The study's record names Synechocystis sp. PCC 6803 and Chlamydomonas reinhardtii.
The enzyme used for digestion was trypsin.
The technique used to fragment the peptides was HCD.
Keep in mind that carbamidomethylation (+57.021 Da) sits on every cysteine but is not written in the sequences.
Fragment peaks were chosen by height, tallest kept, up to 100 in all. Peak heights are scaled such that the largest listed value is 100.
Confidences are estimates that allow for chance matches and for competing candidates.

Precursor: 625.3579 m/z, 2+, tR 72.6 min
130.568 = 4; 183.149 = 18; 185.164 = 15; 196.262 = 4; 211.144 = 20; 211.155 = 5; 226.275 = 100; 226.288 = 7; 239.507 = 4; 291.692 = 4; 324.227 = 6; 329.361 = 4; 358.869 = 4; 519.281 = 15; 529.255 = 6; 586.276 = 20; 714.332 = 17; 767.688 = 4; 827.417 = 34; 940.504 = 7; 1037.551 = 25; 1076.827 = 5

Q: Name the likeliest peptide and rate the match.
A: LVPLLQGPCPR
Certainty: very high

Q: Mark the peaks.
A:
int PL-CO	183.149
a2	185.164
int PL	211.144
int PLL	324.227
y9 2+	519.281
y4	529.255
y5	586.276
y6	714.332
y7	827.417
y8	940.504
y9	1037.551

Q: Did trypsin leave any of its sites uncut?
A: No missed sites.